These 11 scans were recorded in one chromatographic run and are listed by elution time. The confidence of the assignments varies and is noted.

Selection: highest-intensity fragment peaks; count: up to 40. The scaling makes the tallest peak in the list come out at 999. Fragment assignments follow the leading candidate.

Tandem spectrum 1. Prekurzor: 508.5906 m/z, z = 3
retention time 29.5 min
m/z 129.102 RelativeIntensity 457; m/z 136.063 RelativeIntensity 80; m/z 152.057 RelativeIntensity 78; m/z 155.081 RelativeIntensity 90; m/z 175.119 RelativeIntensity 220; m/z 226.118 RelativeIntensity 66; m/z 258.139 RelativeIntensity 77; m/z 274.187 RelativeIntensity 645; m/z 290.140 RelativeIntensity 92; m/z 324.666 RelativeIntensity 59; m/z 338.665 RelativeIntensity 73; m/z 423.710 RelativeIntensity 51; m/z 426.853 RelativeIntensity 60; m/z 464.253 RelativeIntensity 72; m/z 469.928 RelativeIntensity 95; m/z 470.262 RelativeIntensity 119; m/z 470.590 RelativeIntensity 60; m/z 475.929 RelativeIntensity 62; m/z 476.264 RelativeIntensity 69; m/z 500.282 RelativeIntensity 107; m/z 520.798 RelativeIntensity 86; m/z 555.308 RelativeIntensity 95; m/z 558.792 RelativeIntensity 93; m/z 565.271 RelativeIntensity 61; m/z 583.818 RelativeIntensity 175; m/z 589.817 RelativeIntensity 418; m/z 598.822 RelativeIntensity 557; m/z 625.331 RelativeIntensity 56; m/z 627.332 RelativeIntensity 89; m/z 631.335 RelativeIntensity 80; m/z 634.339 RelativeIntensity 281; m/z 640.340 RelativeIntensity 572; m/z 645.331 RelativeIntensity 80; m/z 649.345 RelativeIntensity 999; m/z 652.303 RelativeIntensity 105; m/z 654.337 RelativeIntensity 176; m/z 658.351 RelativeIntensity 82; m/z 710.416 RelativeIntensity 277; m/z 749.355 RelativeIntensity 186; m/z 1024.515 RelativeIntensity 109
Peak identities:
y(1) 175.119
y(2) 274.187
y(4) 500.282
y(6) 710.416
y(9)^2 520.798
y(10)-H3PO4^2 555.308
y(11)-H3PO4^2 598.822
y(12)-H3PO4^2 649.345
parent-H3PO4^3 475.929
parent-H3PO4^3 13C 476.264
Putative IDs:
* KTSS(+79.97)SSRPLPEVR (confidence 80%)
* KTS(+79.97)SSSRPLPEVR (confidence 10%)
Same sequence; the site is what is uncertain.

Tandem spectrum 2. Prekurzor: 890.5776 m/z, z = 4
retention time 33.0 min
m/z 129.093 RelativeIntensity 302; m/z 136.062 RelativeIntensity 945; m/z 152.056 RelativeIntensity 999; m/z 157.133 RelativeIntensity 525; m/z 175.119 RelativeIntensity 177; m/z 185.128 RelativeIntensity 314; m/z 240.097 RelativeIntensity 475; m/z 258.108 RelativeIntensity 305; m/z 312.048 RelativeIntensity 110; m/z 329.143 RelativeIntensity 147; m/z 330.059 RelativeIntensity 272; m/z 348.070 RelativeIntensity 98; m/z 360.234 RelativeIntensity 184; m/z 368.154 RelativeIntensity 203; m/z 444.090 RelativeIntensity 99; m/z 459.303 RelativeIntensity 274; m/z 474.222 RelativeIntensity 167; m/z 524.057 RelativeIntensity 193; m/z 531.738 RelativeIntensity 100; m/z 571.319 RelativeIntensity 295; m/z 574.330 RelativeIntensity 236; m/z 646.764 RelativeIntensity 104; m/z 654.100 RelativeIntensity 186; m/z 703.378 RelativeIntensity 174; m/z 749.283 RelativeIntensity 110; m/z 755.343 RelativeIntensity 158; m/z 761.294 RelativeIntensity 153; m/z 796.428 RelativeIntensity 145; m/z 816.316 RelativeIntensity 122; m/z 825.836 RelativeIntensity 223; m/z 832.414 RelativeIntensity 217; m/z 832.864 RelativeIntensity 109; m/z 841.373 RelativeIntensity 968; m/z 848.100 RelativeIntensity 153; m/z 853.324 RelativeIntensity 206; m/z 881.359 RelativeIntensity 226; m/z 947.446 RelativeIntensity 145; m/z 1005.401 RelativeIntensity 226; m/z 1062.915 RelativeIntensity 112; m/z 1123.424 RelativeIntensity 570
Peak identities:
y(1) 175.119
y(3) 360.234
y(4) 459.303
y(5) 574.330
y(6) 703.378
y(7) 832.414
y(8) 947.446
y(8)^2 474.222
y(9)^2 531.738
y(11)^2 646.764
y(14)^2 825.836
y(17)^2 1005.401
y(18)^2 1062.915
b(2) 185.128
y(15)-H2O^2 881.359
a(2) 157.133
int QEA 329.143
Putative IDs:
* ALEQQEAES(+79.97)DS(+79.97)SDTEEKDDDDDDEEDVGKR (confidence 40%)
* ALEQQEAES(+79.97)DSS(+79.97)DTEEKDDDDDDEEDVGKR (confidence 30%)
* ALEQQEAESDS(+79.97)S(+79.97)DTEEKDDDDDDEEDVGKR (confidence 20%)
Same sequence; the site is what is uncertain.

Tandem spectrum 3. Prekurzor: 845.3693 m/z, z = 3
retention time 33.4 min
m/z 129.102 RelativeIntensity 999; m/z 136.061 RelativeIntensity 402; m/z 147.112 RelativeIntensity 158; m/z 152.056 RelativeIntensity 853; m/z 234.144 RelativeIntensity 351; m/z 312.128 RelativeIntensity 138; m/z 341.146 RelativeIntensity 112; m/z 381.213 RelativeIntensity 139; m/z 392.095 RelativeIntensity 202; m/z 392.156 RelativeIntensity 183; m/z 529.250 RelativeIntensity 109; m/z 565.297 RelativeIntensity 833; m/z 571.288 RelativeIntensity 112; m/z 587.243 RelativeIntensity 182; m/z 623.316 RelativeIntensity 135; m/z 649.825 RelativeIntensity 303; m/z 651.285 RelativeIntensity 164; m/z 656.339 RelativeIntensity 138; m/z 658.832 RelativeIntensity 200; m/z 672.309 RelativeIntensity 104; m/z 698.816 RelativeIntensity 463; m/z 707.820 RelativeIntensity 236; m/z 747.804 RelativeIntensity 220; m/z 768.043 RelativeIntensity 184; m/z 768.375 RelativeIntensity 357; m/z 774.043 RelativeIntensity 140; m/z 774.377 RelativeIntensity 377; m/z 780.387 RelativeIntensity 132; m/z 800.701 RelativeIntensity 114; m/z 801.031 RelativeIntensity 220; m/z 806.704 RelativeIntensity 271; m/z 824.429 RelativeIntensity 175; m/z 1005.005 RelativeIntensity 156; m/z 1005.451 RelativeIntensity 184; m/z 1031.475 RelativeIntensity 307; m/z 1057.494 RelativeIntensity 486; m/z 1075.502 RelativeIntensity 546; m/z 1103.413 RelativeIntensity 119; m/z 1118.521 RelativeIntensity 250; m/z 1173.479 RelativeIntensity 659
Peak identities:
y(1) 147.112
y(2) 234.144
y(3) 381.213
y(5) 565.297
y(10) 1173.479
y(10)^2 587.243
y(11)^2 651.285
y(1)-H2O 129.102
y(10)-H3PO4 1075.502
y(14)-H3PO4^2 780.387
b(3)-H3PO4 312.128
b(3)-H2O 392.095
b(10)-NH3 1103.413
b(12)-H2O^2 672.309
int PNE 341.146
Putative IDs:
* QNS(+79.97)PAGNKENIKPNETS(+79.97)PSFSK (confidence 70%)
* QNS(+79.97)PAGNKENIKPNET(+79.97)SPSFSK (confidence 20%)
Same sequence; the site is what is uncertain.

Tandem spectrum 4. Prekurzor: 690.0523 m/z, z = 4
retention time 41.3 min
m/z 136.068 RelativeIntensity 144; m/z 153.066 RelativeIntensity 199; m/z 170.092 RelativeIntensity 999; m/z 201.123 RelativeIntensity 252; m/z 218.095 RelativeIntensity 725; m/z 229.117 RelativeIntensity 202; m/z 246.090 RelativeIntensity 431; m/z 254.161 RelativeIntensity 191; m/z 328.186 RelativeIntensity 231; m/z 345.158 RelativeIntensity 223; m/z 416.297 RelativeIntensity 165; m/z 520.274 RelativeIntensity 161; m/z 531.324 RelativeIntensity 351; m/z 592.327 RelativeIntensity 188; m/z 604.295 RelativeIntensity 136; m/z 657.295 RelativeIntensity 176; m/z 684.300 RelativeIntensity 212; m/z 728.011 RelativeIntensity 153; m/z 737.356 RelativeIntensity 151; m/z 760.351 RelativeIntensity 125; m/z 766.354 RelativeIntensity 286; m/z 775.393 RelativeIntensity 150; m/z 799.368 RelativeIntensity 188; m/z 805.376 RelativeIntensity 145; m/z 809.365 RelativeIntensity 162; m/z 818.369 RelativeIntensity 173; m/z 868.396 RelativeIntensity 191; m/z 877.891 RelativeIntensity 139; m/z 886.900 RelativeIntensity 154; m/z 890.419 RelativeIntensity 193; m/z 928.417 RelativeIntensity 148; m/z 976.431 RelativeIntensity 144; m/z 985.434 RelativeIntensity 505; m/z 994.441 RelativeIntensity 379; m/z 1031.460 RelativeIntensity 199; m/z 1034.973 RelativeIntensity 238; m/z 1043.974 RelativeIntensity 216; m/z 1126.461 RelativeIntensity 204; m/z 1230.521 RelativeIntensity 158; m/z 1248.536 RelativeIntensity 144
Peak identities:
y(3) 416.297
y(4) 531.324
y(6) 775.393
y(7) 890.419
b(2) 246.090
b(3) 345.158
y(11)-H3PO4 1248.536
y(14)-H3PO4^2 818.369
y(15)-H3PO4^2 886.900
y(17)-H3PO4^2 994.441
y(18)-H3PO4^2 1043.974
a(2) 218.095
int VDL 328.186
Putative IDs:
* NMVDLVNTHHLHSSS(+79.97)DDEDDRLK (confidence 35%)
* NMVDLVNTHHLHSS(+79.97)SDDEDDRLK (confidence 35%)
* NMVDLVNTHHLHS(+79.97)SSDDEDDRLK (confidence 30%)
Same sequence; the site is what is uncertain.

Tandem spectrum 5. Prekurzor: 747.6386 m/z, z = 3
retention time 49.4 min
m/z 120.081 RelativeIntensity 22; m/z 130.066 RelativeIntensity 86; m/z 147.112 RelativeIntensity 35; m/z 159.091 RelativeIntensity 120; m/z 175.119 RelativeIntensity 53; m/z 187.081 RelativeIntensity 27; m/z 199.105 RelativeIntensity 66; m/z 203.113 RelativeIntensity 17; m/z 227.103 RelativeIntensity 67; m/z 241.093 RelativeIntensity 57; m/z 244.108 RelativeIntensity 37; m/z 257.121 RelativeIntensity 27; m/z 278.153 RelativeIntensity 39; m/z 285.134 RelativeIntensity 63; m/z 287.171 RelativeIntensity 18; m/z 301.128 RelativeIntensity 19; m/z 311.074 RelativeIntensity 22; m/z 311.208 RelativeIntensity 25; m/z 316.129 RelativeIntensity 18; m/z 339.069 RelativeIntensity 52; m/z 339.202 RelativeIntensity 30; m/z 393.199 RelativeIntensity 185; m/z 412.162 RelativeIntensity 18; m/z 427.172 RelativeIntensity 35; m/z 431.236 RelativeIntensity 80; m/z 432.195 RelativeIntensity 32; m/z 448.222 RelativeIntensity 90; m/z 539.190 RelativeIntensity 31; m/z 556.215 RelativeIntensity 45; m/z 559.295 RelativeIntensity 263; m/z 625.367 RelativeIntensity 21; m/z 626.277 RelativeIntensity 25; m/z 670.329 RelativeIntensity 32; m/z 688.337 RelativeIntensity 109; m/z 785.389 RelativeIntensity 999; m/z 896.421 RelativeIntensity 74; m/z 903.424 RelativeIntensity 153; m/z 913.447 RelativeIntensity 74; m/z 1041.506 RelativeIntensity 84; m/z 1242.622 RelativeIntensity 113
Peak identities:
y(1) 175.119
y(4) 431.236
y(6) 559.295
y(7) 688.337
y(8) 785.389
y(8)^2 393.199
y(9) 913.447
y(11) 1041.506
b(3) 339.069
y(7)-H2O 670.329
y(9)-NH3 896.421
y(9)-H2O^2 448.222
b(3)-H3PO4 241.093
b(4)-H3PO4 427.172
b(5)-H3PO4 556.215
a(3) 311.074
int PE-CO 199.105
int PE 227.103
int GW 244.108
int NW 301.128
int WE 316.129
imm W 159.091
Putative IDs:
* S(+79.97)GNWESSEGWGAQPEGAGAQR (confidence 98%)

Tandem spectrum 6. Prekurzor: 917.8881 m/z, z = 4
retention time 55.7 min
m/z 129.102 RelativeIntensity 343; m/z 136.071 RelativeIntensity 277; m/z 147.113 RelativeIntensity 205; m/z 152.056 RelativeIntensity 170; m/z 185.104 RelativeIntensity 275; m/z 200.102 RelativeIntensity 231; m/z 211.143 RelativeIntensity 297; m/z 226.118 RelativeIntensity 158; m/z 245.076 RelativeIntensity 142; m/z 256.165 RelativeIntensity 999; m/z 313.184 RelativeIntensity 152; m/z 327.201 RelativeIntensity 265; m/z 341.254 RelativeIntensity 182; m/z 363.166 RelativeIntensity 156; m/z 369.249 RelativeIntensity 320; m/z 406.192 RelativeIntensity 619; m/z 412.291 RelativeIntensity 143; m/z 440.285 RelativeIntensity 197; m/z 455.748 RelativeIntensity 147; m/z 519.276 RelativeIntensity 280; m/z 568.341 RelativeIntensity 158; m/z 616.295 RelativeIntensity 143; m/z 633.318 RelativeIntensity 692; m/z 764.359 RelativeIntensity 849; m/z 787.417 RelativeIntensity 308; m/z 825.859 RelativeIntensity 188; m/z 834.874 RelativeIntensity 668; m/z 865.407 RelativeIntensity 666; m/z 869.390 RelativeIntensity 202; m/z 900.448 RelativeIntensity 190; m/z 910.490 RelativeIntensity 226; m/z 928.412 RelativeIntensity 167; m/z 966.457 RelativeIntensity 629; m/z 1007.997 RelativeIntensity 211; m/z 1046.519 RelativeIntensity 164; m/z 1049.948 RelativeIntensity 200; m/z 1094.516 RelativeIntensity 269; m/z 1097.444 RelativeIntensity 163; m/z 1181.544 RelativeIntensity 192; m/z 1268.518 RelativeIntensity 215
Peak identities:
y(1) 147.113
y(4) 406.192
y(5) 519.276
y(6) 633.318
y(7) 764.359
y(8) 865.407
y(9) 966.457
y(11) 1094.516
y(12) 1181.544
y(16)^2 834.874
b(3) 256.165
b(4) 369.249
b(5) 440.285
b(6) 568.341
y(1)-H2O 129.102
y(6)-NH3 616.295
y(16)-H2O^2 825.859
b(9)-NH3 900.448
a(4) 341.254
a(5) 412.291
int AQ 200.102
int DE 245.076
int LAQ 313.184
int AQY 363.166
Putative IDs:
* AALLAQYADVT(+79.97)DEEDEADEKDDSGATTMNIGSDK (confidence 80%)
* AALLAQY(+79.97)ADVTDEEDEADEKDDSGATTMNIGSDK (confidence 5%)
* anything else (confidence 15%)
Same sequence; the site is what is uncertain.

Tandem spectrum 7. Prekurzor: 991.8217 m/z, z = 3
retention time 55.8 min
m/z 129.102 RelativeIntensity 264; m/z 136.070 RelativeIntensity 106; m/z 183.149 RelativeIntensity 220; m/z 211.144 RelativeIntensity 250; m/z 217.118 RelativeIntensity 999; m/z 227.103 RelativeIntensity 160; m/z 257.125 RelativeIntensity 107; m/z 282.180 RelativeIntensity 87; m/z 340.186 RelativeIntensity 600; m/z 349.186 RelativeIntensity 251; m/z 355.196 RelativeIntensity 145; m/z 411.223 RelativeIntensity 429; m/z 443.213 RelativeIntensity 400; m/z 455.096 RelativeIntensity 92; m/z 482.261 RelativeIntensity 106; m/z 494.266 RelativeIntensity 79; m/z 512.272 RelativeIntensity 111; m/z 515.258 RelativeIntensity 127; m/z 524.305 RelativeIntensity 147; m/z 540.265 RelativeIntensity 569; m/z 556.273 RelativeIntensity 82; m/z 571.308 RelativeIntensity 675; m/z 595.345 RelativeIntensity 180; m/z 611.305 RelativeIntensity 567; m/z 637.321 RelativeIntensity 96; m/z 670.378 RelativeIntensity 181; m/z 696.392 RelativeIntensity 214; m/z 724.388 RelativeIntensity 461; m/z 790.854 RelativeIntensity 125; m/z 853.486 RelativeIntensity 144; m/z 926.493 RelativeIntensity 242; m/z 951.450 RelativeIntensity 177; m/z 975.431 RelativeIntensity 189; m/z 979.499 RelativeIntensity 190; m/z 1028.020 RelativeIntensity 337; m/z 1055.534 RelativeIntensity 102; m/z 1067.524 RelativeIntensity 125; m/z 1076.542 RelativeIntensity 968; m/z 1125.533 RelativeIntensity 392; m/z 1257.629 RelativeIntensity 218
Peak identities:
y(2) 217.118
y(4) 443.213
y(5) 571.308
y(6) 670.378
y(9) 926.493
y(10) 1055.534
y(12) 1257.629
y(18)^2 951.450
y(22)^2 1125.533
b(3) 282.180
b(5) 524.305
b(6) 595.345
b(7) 724.388
y(20)-H3PO4^2 979.499
y(21)-H3PO4^2 1028.020
y(22)-H3PO4^2 1076.542
a(7) 696.392
int LP-CO 183.149
int LP 211.144
int EP 227.103
int GQA 257.125
int PLE 340.186
int PPPG 349.186
int KPE 355.196
int PLEA 411.223
int PLEAE 540.265
int PLEAEP 637.321
Putative IDs:
* ALPLEAEPPPGPPS(+79.97)PSVTTEGQAVKPEPT (confidence 75%)
* ALPLEAEPPPGPPSPS(+79.97)VTTEGQAVKPEPT (confidence 20%)
Same sequence; the site is what is uncertain.

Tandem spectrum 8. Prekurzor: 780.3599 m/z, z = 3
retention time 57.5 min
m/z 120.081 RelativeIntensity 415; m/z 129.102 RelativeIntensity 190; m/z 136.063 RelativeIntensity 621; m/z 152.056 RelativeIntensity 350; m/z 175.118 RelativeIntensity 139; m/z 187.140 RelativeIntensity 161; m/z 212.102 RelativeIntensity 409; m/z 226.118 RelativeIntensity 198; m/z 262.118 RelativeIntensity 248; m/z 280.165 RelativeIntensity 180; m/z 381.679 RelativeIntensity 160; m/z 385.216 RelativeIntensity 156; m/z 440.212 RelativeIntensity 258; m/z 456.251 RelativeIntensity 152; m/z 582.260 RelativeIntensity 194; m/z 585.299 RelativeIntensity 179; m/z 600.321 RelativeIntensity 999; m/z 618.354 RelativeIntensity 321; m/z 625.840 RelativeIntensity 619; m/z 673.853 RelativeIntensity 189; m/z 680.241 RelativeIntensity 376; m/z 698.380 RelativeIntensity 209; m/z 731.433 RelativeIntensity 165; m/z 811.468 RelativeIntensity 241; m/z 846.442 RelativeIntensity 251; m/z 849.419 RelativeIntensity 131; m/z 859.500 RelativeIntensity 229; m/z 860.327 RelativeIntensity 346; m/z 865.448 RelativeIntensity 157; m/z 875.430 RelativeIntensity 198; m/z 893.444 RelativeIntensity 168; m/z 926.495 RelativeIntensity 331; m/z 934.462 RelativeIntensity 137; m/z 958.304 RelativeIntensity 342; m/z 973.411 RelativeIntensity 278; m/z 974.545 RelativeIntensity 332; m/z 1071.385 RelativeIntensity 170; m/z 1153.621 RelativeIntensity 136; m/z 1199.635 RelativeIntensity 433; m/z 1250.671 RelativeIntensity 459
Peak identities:
y(3) 385.216
y(4) 456.251
y(5) 585.299
y(6) 698.380
y(7) 811.468
y(8) 926.495
y(10) 1153.621
y(11) 1250.671
y(11)^2 625.840
y(1)-H2O 129.102
b(6)-H3PO4 680.241
b(8)-H2O 958.304
b(9)-H2O 1071.385
int PNLD 440.212
Putative IDs:
* SRES(+79.97)AS(+79.97)PTIPNLDLLEAHTK (confidence 50%)
* S(+79.97)RESAS(+79.97)PTIPNLDLLEAHTK (confidence 35%)
* anything else (confidence 15%)
Same sequence; the site is what is uncertain.

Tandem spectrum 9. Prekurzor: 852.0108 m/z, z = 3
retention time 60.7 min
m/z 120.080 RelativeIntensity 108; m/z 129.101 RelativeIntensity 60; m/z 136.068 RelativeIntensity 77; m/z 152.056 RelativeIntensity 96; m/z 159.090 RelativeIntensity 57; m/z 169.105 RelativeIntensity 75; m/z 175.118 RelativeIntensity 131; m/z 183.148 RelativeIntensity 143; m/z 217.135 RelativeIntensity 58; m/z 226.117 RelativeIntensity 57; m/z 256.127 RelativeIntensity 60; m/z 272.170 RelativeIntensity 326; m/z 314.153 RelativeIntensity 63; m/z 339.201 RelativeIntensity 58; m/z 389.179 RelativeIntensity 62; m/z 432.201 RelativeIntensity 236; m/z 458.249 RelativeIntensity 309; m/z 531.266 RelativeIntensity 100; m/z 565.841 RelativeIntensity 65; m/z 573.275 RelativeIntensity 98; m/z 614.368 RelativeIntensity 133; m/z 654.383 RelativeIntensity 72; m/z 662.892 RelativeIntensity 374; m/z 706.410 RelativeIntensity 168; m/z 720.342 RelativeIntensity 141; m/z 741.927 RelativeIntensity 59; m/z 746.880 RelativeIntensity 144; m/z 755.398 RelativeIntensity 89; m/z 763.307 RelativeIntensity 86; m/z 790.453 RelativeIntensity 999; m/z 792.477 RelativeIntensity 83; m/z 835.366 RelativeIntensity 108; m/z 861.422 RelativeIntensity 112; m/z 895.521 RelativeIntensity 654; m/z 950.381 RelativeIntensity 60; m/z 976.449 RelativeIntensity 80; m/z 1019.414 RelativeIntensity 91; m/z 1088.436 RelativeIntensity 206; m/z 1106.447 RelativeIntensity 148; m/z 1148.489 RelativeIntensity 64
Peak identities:
y(1) 175.118
y(2) 272.170
y(3) 458.249
y(4) 573.275
y(5) 720.342
y(6) 835.366
b(3) 432.201
b(4) 531.266
b(8) 861.422
b(9) 976.449
b(11) 1148.489
y(8)-H3PO4 1019.414
y(9)-H3PO4 1106.447
imm F 120.080
imm W 159.090
Putative IDs:
* FFHVSSGVDGDTTSS(+79.97)DDFDWPR (confidence 80%)
* FFHVSSGVDGDTTS(+79.97)SDDFDWPR (confidence 15%)
Same sequence; the site is what is uncertain.

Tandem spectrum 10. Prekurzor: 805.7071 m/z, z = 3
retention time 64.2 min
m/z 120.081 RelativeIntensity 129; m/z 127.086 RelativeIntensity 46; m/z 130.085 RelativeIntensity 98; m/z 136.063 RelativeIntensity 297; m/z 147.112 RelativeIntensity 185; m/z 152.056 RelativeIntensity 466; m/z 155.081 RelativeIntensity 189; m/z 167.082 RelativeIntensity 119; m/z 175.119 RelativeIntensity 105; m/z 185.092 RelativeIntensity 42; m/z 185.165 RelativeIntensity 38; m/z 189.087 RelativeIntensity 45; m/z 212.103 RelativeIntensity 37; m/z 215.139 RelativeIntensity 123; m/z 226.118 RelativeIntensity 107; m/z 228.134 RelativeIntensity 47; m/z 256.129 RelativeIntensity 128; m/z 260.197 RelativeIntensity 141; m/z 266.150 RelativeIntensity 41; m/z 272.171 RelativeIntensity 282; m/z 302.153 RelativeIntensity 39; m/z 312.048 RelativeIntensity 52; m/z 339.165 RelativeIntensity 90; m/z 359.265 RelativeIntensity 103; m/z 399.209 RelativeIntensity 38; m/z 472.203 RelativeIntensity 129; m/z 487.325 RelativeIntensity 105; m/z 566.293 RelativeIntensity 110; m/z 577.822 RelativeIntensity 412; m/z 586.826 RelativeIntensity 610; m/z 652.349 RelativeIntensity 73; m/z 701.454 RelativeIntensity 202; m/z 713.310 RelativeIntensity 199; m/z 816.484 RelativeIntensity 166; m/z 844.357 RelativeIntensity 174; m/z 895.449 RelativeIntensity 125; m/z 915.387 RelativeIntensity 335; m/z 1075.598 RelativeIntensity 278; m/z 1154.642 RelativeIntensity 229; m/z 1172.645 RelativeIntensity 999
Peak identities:
y(1) 147.112
y(2) 260.197
y(3) 359.265
y(4) 487.325
y(6) 701.454
y(7) 816.484
y(10) 1075.598
y(11) 1172.645
y(11)^2 586.826
y(12)^2 652.349
b(2) 189.087
y(1)-NH3 130.085
y(11)-H2O 1154.642
y(11)-H2O^2 577.822
b(8)-H3PO4 713.310
b(9)-H3PO4 844.357
b(10)-H3PO4 915.387
int PG-CO 127.086
int PG 155.081
int TI 215.139
int QV 228.134
int PGT 256.129
int VMA 302.153
int PVMA 399.209
int PGTTD 472.203
Putative IDs:
* STSDGS(+79.97)PVMAVMPGTTDTIQVLK (confidence 80%)
* STS(+79.97)DGSPVMAVMPGTTDTIQVLK (confidence 15%)
Same sequence; the site is what is uncertain.

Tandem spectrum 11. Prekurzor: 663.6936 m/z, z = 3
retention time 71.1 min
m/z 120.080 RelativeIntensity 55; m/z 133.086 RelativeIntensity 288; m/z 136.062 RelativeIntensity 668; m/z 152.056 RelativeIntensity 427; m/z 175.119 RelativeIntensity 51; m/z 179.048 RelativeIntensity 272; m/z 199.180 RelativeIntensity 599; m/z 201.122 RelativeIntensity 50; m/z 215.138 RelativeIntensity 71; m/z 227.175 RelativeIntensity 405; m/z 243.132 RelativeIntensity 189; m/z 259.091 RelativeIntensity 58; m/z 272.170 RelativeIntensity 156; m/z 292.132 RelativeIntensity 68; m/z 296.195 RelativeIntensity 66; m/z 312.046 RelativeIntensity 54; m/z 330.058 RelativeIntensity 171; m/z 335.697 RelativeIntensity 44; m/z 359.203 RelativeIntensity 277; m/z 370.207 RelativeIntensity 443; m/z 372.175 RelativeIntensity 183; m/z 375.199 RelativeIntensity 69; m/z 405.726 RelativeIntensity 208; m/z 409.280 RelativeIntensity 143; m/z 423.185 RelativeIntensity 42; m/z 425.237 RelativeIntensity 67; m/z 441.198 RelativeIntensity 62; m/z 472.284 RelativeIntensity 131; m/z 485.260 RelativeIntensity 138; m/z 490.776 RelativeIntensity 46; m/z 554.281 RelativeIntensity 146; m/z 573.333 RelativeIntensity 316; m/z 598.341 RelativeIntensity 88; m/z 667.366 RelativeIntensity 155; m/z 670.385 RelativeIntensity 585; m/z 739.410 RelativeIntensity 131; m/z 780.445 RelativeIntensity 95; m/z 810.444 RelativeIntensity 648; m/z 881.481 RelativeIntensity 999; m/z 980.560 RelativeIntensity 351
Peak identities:
y(1) 175.119
y(2) 272.170
y(3) 359.203
y(4) 472.284
y(5) 573.333
y(6) 670.385
y(6)^2 335.697
b(2) 227.175
b(5) 598.341
y(7)-H3PO4 739.410
y(7)-H3PO4^2 370.207
y(8)-H3PO4 810.444
y(8)-H3PO4^2 405.726
y(9)-H3PO4 881.481
y(10)-H3PO4 980.560
y(10)-H3PO4^2 490.776
b(7)-H2O 780.445
a(2) 199.180
int LS 201.122
int TL 215.138
int IE 243.132
int EE 259.091
int IEE 372.175
int IIEE 485.260
Putative IDs:
* IIIEELSLVAAS(+79.97)PTLSPR (confidence 99%)

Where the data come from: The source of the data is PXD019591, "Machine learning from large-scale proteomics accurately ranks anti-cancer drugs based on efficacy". In terms of species, the sample is from Homo sapiens. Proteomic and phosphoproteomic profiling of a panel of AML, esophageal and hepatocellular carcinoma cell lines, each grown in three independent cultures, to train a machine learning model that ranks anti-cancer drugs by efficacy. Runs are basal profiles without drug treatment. The sample: material: cancer cell line. The protease used was trypsin. Instrument | Q Exactive Plus.